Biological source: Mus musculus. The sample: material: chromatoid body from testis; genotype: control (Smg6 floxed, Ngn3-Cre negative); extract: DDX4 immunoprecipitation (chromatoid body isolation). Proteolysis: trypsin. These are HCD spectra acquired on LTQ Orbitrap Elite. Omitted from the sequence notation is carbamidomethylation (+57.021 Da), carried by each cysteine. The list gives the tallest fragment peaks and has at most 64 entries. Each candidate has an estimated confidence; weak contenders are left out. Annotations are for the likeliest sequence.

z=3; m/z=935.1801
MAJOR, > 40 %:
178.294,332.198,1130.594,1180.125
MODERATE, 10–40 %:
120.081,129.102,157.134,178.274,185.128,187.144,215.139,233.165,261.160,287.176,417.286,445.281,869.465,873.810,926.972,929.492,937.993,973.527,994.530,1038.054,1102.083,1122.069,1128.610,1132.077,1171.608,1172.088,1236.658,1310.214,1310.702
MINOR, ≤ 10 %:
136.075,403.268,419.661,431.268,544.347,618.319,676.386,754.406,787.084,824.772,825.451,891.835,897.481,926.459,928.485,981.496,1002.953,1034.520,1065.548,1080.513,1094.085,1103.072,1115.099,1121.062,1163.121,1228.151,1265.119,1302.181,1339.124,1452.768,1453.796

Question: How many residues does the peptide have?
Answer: A total of 24 residues.

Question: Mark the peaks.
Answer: y7 at 928.485 | y9 +SL at 1128.610 | y12 +PNL at 1452.768 | y14 2+ +RE at 869.465 | y15 2+ +H at 937.993 | y16 2+ +I at 994.530 | y17 2+ +S at 1038.054 | y18 2+ +Q at 1102.083 | y19 2+ +G at 1130.594 | y20 2+ +V at 1180.125 | y21 2+ +L at 1236.658 | y22 2+ +F at 1310.214 | y22 3+ at 873.810 | y23 3+ +A at 897.481 | b2 +LA at 185.128 | b3 +F at 332.198 | b4 +L at 445.281 | b5 +V at 544.347 | y19-NH3 2+ at 1122.069 | y20-NH3 2+ at 1171.608 | y21-NH3 2+ at 1228.151 | b18-NH3 2+ at 973.527 | a2 at 157.134 | a4 at 417.286 | prec-NH3 3+ at 929.492 | int. FL-CO at 233.165 | int. FL at 261.160 | imm. F at 120.081 | imm. Y at 136.075

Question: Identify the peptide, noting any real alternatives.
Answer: LAFLVGQSIHREPNLSLSNRLYYL, 99%